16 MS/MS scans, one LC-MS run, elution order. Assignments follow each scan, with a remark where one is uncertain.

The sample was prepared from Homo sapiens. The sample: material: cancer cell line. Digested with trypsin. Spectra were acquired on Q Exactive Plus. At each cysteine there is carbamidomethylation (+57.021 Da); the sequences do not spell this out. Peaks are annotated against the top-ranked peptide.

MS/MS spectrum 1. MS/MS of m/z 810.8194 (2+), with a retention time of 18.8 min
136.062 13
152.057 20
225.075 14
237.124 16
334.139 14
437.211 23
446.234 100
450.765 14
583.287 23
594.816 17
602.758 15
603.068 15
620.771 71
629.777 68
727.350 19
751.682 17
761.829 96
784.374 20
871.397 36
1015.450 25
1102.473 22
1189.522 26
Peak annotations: a2 237.124, b3-H3PO4 334.139, y4 446.234, y5 583.287, y14-H3PO4^2+ 629.777, y7 727.350, precursor-H3PO4^2+ 761.829, y8 784.374, y9 871.397, y11 1015.450, y12 1102.473, y13 1189.522
Likeliest peptide: TYS(ph)SSGSSGGSHPSSR
Confidence: probable, 85%
Next best: TYSS(ph)SGSSGGSHPSSR, outside chance, 5%; T(ph)YSSSGSSGGSHPSSR, outside chance, 5%
Modifications: phosphorylation on S3; Calculated mass: 1619.6213 Da; Bond coverage: 8 of 15; Order not shown by the fragments: T1-S3, G6-S7, G10-S11, P13-R16

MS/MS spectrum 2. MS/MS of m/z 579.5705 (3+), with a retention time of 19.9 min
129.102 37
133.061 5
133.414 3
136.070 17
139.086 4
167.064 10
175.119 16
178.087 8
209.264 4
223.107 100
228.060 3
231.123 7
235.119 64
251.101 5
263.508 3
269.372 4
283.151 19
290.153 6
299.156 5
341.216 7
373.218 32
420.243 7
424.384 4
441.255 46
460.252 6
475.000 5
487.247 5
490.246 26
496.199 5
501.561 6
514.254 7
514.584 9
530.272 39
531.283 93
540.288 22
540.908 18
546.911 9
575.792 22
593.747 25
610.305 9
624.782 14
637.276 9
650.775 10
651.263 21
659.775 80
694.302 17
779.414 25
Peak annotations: y1 175.119, b2 235.119, y5-H2O^2+ 290.153, y5^2+ 299.156, y3 373.218, y4 460.252, precursor-H3PO4^3+ 546.911, y10-H3PO4^2+ 575.792, y10^2+ 624.782
Likeliest peptide: HPSS(ph)PCS(ph)VKHSPTR
Confidence: uncertain, 50%
Next best: HPSS(ph)PCSVKHS(ph)PTR, outside chance, 20%; HPS(ph)SPCS(ph)VKHSPTR, outside chance, 15%; HPS(ph)SPCSVKHS(ph)PTR, outside chance, 5%

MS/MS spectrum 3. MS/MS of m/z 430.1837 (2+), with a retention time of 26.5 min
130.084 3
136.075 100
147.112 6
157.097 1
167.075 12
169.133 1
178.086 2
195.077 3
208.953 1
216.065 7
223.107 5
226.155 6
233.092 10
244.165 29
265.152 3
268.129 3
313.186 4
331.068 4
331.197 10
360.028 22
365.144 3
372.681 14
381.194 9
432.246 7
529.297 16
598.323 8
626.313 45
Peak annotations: y1-NH3 130.084, imm(Y) 136.075, y1 147.112, y2-H2O 226.155, b2-H3PO4 233.092, y2 244.165, y5^2+ 265.152, y3-H2O 313.186, b2 331.068, y3 331.197, precursor-H3PO4^2+ 381.194, y4 432.246, y5 529.297, y6-H3PO4 598.323
Likeliest peptide: YS(ph)PTSPK
Confidence: secure, 99%
Next best: none found
Modifications: phosphorylation on S2; Calculated mass: 858.3525 Da; Bond coverage: 5 of 6; Order not shown by the fragments: Y1-S2

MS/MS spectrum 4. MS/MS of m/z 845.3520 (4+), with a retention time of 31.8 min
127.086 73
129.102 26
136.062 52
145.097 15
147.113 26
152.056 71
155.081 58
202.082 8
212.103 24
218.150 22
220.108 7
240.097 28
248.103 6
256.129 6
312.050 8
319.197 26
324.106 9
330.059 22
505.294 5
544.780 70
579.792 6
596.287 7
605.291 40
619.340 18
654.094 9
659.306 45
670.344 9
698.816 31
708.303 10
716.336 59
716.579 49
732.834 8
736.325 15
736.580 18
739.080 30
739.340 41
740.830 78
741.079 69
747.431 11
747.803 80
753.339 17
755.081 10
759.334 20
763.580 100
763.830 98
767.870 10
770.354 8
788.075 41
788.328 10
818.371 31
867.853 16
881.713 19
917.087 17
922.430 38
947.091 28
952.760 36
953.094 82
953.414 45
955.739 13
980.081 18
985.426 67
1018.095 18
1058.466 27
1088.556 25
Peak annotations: y1-H2O 129.102, a2 145.097, y1 147.113, b2-H2O 155.081, b3-H2O 212.103, y2 218.150, int(TGP) 256.129, y3 319.197, y5 505.294, y10^2+ 544.780, y6 619.340, y12-H3PO4^2+ 659.306, y12^2+ 708.303, b8-NH3 736.325, y7 747.431, b8 753.339, y29^4+ 788.075, y29^4+ iso1 788.328, y28^3+ 1018.095, y10 1088.556
Likeliest peptide: ATGPPSQNSNIGTGRGS(ph)EGDCS(ph)PEDKNSVTAK
Confidence: outside chance, 35%
Next best: ATGPPSQNSNIGT(ph)GRGSEGDCS(ph)PEDKNSVTAK, outside chance, 20%; ATGPPSQNS(ph)NIGTGRGSEGDCS(ph)PEDKNSVTAK, outside chance, 20%; AT(ph)GPPSQNSNIGTGRGSEGDCS(ph)PEDKNSVTAK, outside chance, 5%

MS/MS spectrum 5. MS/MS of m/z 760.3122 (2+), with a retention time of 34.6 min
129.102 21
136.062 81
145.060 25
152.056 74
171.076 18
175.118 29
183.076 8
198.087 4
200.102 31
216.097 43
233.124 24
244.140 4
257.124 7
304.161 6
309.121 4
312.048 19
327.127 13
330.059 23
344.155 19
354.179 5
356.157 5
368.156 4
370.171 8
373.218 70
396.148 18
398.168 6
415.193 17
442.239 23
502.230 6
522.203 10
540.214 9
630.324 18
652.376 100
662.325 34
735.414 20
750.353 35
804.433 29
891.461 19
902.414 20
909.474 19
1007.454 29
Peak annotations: b2 145.060, y1 175.118, b3-H2O 198.087, int(AQ) 200.102, b3 216.097, int(GAQ) 257.124, b4-NH3 327.127, b4 344.155, y3 373.218, b5-NH3 398.168, b5 415.193, y4-H3PO4 442.239, y4-H2O 522.203, y4 540.214, y6-H3PO4 652.376, y6 750.353, y9-H3PO4 1007.454
Likeliest peptide: SGAQAS(ph)STPLS(ph)PTR
Confidence: uncertain, 60%
Next best: SGAQASST(ph)PLS(ph)PTR, outside chance, 20%; SGAQASS(ph)TPLS(ph)PTR, outside chance, 20%

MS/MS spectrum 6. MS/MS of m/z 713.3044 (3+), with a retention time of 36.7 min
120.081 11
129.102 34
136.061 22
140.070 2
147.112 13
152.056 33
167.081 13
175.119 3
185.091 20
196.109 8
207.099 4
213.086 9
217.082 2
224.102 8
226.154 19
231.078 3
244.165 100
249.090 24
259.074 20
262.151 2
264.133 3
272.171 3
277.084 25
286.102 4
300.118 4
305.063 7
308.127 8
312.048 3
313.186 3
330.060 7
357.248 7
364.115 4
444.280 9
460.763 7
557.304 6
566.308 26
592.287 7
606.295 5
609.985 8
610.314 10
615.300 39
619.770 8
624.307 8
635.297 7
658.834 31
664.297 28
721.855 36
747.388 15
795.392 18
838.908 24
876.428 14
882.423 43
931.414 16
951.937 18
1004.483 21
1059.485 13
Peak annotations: imm(F) 120.081, y1-H2O 129.102, y1 147.112, int(PS-H2O) 167.081, int(PS) 185.091, b2-CH4SO 213.086, int(ES) 217.082, y2-H2O 226.154, y2 244.165, a2 249.090, b2-H2O 259.074, b2 277.084, b3-CH4SO 300.118, int(PSK) 313.186, y3 357.248, b3 364.115, y4 444.280, y11^2+ 610.314, y12^2+ 658.834, y14-H3PO4^2+ 721.855, y7 747.388, y15-H3PO4^2+ 795.392, y16-H3PO4^2+ 838.908, y8 876.428, y17-H3PO4^2+ 882.423, y17^2+ 931.414, y9 1004.483
Likeliest peptide: M(ox)ESSFGS(ph)PSKQESSESLPK
Confidence: secure, 99%
Next best: none found
Modifications: oxidation on M1 and phosphorylation on S7; Calculated mass: 2136.8922 Da; Bond coverage: 11 of 18; Order not shown by the fragments: M1-E2, S4-S7, S9-K10, S13-E15

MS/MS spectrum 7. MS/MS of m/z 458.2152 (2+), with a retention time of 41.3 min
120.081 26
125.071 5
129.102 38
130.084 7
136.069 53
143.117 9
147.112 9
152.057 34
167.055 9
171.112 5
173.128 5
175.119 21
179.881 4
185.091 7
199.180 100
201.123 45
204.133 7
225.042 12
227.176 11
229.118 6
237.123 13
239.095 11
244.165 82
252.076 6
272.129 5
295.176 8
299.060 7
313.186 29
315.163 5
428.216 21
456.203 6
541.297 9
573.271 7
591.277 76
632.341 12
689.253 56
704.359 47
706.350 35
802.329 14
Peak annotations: y1-H2O 129.102, y1 147.112, a2 199.180, b2 227.176, y2 244.165, y3-H3PO4 313.186, y4-H3PO4 428.216, y5-H3PO4 591.277, y5 689.253, y6-H3PO4 704.359, y6 802.329
Likeliest peptide: LLYDS(ph)PK
Confidence: probable, 95%
Next best: none found
Modifications: phosphorylation on S5; Calculated mass: 914.4151 Da; Bond coverage: 4 of 6; Order not shown by the fragments: Y3-S5

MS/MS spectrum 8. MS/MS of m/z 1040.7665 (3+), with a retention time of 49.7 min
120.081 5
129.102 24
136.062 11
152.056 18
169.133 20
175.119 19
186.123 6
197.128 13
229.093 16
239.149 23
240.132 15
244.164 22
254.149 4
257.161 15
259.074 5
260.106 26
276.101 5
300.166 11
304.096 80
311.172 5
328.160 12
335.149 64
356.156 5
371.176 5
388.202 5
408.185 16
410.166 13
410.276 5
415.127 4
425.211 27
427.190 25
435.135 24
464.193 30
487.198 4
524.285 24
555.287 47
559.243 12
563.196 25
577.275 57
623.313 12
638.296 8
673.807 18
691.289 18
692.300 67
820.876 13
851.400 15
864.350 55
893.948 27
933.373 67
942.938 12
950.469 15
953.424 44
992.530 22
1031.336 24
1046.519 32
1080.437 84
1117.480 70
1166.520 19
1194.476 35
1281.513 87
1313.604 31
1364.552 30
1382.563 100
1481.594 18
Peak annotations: imm(F) 120.081, int(PV-CO) 169.133, y1 175.119, int(PV) 197.128, int(GGN) 229.093, int(PVG) 254.149, int(QK) 257.161, int(MQ) 260.106, a3 276.101, b3 304.096, int(PVGG) 311.172, int(VGGN) 328.160, y2 335.149, int(PGSN) 356.156, int(MQK) 388.202, int(PVGGN) 425.211, int(PGSNA) 427.190, b4 435.135, y3 464.193, int(PVGGNV) 524.285, b11^2+ 559.243, b5 563.196, y4 577.275, b6 691.289, y5 692.300, b17^2+ 820.876, y7 864.350, y8-H3PO4 933.373, y18-H3PO4^2+ 953.424, y8 1031.336, y9-H3PO4 1080.437, b11 1117.480, y23-H3PO4^2+ 1166.520, y10-H3PO4 1194.476, y11-H3PO4 1281.513, b13 1313.604, y12-H3PO4 1382.563
Likeliest peptide: DGMMQKPGSNAPVGGNVTSNFS(ph)GDDLECR
Confidence: secure, 99%
Next best: none found
Modifications: phosphorylation on S22; Calculated mass: 3119.2784 Da; Bond coverage: 14 of 28; Order not shown by the fragments: D1-M3, P7-A11, P12-V13, G14-V17, T18-F21, G23-D24

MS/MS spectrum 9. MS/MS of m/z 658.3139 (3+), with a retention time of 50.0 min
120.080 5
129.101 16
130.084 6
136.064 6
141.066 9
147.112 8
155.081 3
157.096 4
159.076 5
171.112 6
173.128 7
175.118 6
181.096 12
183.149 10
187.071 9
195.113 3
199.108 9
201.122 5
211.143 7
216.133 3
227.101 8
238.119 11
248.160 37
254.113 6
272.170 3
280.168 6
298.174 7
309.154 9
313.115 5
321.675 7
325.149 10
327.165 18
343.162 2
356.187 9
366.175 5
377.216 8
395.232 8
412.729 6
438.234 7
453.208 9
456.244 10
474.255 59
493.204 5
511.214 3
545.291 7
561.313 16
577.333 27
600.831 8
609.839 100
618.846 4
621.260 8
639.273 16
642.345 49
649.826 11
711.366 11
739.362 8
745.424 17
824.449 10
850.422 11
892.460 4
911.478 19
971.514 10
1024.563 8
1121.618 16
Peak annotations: y1-H2O 129.101, y1-NH3 130.084, y1 147.112, int(GP) 155.081, a2 159.076, int(PT-CO) 171.112, int(LS-CO) 173.128, int(PT-H2O) 181.096, int(PL-CO) 183.149, b2 187.071, int(PP) 195.113, int(PT) 199.108, int(LS) 201.122, int(PL) 211.143, int(PE) 227.101, y2 248.160, int(PLS) 298.174, int(PTQ-H2O) 309.154, b4-H2O 313.115, y6^2+ 321.675, int(PTQ) 327.165, int(SGPT) 343.162, y7-H3PO4^2+ 356.187, y8-H3PO4^2+ 412.729, y8-NH3^2+ 453.208, y4-H2O 456.244, y4 474.255, b6-H2O 511.214, y5 545.291, y11-H3PO4^2+ 561.313, y12-H3PO4^2+ 609.839, b7-H2O 639.273, y6 642.345, y12-H2O^2+ 649.826, y7-H3PO4 711.366, y8-H3PO4 824.449, y16^2+ 850.422, y9-H3PO4 911.478, y10-H3PO4 1024.563, y11-H3PO4 1121.618
Likeliest peptide: ADSGPTQPPLSLS(ph)PAPETK
Confidence: secure, 99%
Next best: none found
Modifications: phosphorylation on S13; Calculated mass: 1971.9191 Da; Bond coverage: 7 of 18; Order not shown by the fragments: A1-D2, G4-S13, P16-E17

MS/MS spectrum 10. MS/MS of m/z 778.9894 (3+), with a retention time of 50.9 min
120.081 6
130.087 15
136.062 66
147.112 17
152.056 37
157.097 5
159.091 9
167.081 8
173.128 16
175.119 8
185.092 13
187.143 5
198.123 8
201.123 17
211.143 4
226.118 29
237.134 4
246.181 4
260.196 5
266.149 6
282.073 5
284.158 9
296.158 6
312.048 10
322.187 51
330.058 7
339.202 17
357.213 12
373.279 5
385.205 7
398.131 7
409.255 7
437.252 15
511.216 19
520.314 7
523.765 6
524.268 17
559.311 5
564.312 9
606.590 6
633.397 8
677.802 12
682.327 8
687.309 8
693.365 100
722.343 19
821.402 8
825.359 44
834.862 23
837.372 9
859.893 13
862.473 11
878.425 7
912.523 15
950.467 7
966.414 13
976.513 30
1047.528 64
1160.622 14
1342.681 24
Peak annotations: imm(F) 120.081, a2 173.128, y1 175.119, b2 201.123, b3-H2O 284.158, y2 322.187, b4-H2O 385.205, y6 722.343, y7 837.372, y8 966.414
Likeliest peptide: LSTTPS(ph)PTSS(ph)LHEDGVEDFR
Confidence: outside chance, 20%
Next best: LSTTPS(ph)PTS(ph)SLHEDGVEDFR, outside chance, 15%; LSTT(ph)PSPTSS(ph)LHEDGVEDFR, outside chance, 10%; LSTT(ph)PSPTS(ph)SLHEDGVEDFR, outside chance, 10%

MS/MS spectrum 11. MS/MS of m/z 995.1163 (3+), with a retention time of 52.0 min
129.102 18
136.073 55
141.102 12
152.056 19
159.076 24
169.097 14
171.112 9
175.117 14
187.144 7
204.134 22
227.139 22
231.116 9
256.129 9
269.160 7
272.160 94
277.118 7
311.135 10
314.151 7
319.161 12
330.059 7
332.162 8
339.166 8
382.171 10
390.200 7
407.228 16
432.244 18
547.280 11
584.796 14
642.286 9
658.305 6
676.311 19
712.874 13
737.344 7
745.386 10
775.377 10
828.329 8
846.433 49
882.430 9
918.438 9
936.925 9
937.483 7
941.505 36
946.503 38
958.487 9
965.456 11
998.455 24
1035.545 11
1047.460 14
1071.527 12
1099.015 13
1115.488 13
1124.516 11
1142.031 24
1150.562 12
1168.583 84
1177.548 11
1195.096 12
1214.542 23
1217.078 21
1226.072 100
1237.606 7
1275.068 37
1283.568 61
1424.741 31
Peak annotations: y1-H2O 129.102, int(PA-CO) 141.102, b2 159.076, int(PA) 169.097, int(GL) 171.112, y2 204.134, int(PAS) 256.129, b3 272.160, y3 319.161, int(YPA) 332.162, y4 432.244, y5 547.280, y11^2+ 584.796, y6-H2O 658.305, y6 676.311, y7 775.377, y8 846.433, y17-H3PO4^2+ 918.438, y18-H3PO4^2+ 998.455, y18^2+ 1047.460, y10 1071.527, y21-H3PO4^2+ 1142.031, y11-H2O 1150.562, y11 1168.583, y22-H3PO4^2+ 1177.548, y23-H3PO4^2+ 1226.072, y12-H3PO4 1237.606, y23^2+ 1275.068
Likeliest peptide: TGLYPASTVCPTREDS(ph)PPQAVEDLDGK
Confidence: probable, 90%
Next best: TGLYPASTVCPT(ph)REDSPPQAVEDLDGK, outside chance, 5%
Modifications: phosphorylation on S16; Calculated mass: 2982.3318 Da; Bond coverage: 13 of 26; Order not shown by the fragments: T1-G2, P5-V9, C10-S16, P18-Q19, G26-K27

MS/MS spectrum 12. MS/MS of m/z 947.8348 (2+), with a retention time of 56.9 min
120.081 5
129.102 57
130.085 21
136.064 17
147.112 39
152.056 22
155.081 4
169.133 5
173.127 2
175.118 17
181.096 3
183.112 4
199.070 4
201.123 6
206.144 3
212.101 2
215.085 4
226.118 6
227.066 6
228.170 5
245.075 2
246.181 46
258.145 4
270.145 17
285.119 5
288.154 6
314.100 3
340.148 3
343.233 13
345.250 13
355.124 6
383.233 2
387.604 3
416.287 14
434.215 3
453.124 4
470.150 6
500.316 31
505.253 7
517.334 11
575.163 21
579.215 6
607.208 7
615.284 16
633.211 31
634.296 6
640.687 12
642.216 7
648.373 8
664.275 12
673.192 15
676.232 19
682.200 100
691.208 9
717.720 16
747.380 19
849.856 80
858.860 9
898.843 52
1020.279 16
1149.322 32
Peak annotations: y1-H2O 129.102, y1-NH3 130.085, y1 147.112, b2-H3PO4 227.066, y2-H2O 228.170, int(DE) 245.075, y2 246.181, y3 345.250, b3-H3PO4 355.124, y4 416.287, b7-H3PO4^2+ 453.124, b4-H3PO4 470.150, y5 517.334, b9-H3PO4^2+ 575.163, b5-H3PO4 607.208, y11-H3PO4^2+ 615.284, b10-H3PO4^2+ 640.687, y6 648.373, y11^2+ 664.275, b11-H3PO4^2+ 691.208, precursor-H3PO4^2+ 898.843, b8-H3PO4 1020.279, b9-H3PO4 1149.322
Likeliest peptide: (ac)-S(ph)DQDHS(ph)MDEMTAVVK
Confidence: secure, 99%
Next best: none found
Modifications: acetylation on the N-terminus, phosphorylation on S1 and phosphorylation on S6; Calculated mass: 1893.6563 Da; Bond coverage: 7 of 14; Order not shown by the fragments: S1-D4, H5-E9

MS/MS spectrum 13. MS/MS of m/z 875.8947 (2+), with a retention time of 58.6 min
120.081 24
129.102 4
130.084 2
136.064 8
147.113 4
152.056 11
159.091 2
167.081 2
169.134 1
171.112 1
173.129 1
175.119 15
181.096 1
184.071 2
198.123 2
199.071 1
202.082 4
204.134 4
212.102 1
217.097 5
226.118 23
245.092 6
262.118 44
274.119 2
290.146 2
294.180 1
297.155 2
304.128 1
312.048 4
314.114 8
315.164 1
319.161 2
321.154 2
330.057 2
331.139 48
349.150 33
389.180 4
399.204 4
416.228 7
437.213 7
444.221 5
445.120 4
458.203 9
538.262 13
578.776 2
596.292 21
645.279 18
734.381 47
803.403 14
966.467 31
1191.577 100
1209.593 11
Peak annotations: imm(F) 120.081, y1 175.119, int(NS-H2O) 184.071, int(PQ-CO) 198.123, int(NS) 202.082, int(PQ) 226.118, b2-NH3 245.092, b2 262.118, y2 290.146, int(NSL-H2O) 297.155, int(NSL) 315.164, a3 321.154, b3-H2O 331.139, b3 349.150, int(PQY) 389.180, y3 437.213, b4-H2O 444.221, y4 538.262, y10-H3PO4^2+ 596.292, y10^2+ 645.279, y6 734.381, y7-H3PO4 803.403, y8-H3PO4 966.467, y10-H3PO4 1191.577
Likeliest peptide: FNSLPQYS(ph)PVTFDR
Confidence: secure, 99%
Next best: none found
Modifications: phosphorylation on S8; Calculated mass: 1749.7764 Da; Bond coverage: 8 of 13; Order not shown by the fragments: F1-N2, P5-S8, P9-V10

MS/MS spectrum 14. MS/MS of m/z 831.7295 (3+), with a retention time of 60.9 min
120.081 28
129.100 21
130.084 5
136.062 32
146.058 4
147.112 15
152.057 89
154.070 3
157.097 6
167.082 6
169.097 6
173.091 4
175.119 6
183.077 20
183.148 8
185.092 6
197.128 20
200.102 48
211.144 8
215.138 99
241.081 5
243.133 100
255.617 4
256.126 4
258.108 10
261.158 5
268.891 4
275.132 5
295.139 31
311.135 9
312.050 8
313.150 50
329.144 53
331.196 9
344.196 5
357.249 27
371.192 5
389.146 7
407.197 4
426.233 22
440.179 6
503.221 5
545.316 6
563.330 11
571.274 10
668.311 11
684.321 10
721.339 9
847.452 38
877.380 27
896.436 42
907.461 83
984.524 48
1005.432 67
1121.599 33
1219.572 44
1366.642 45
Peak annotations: imm(F) 120.081, y1-H2O 129.100, y1-NH3 130.084, y1 147.112, int(PS-CO) 157.097, int(PS-H2O) 167.082, int(PL-CO) 183.148, int(PS) 185.092, int(AQ) 200.102, int(PL) 211.144, a2 215.138, b2 243.133, int(QE) 258.108, int(LF) 261.158, int(PSQ-H2O) 295.139, int(EAQ-H2O) 311.135, int(PSQ) 313.150, int(EAQ) 329.144, y3 357.249, int(QEM) 389.146, int(PSQL) 426.233, y9^2+ 503.221, y5-H3PO4 563.330, b5 571.274, y16-H3PO4^2+ 847.452, y7 877.380, y16^2+ 896.436, y9-H3PO4 907.461, y9 1005.432, y11-H3PO4 1121.599, y11 1219.572, y12 1366.642
Likeliest peptide: LEAQEMPSQLFTLGASEHS(ph)PLK
Confidence: probable, 85%
Next best: none found
Modifications: phosphorylation on S19; Calculated mass: 2492.1658 Da; Bond coverage: 9 of 21; Order not shown by the fragments: L1-E2, A3-E5, P7-L10, T12-L13, G14-A15, S16-S19, P20-L21

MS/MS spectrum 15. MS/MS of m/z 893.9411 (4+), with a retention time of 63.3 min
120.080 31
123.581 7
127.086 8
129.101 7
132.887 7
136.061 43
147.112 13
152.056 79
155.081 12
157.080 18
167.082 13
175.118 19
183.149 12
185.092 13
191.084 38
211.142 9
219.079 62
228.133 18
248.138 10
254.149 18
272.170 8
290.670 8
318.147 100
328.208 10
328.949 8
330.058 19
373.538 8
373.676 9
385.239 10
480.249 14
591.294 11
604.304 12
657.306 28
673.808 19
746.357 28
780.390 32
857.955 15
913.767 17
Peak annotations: imm(F) 120.080, b2-CH4SO 155.081, y1 175.118, int(PL-CO) 183.149, a2 191.084, int(PL) 211.142, b2 219.079, int(VQ) 228.133, b3-CH4SO 254.149, b3 318.147, y6^2+ 373.676, y4 480.249, y5-H2O 591.294, y6 746.357, y13^2+ 780.390
Likeliest peptide: M(ox)AVQFELEDLNLRPDPEPLLTEM(ox)IHEAAYR
Confidence: uncertain, 60%
Next best: none found

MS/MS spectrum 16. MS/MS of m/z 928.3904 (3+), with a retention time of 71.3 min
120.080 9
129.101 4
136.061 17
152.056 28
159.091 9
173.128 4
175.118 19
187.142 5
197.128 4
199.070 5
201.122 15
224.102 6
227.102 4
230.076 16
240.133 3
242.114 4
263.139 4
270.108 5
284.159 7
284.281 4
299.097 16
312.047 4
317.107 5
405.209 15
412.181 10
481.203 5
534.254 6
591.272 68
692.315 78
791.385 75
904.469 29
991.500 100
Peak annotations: int(SI-CO) 173.128, y1 175.118, int(SI) 201.122, int(PE) 227.102, b2 230.076, b3-H2O 299.097, b3 317.107, y3 405.209, b4-H2O 412.181, y4 534.254, y5 591.272, y6 692.315, y7 791.385, y8 904.469, y9 991.500
Likeliest peptide: DNSISPES(ph)DVDTAS(ph)TISLVTGETER
Confidence: outside chance, 20%
Next best: DNSISPESDVDT(ph)AS(ph)TISLVTGETER, outside chance, 10%; DNSISPESDVDTAS(ph)T(ph)ISLVTGETER, outside chance, 10%; DNSISPES(ph)DVDTAST(ph)ISLVTGETER, outside chance, 10%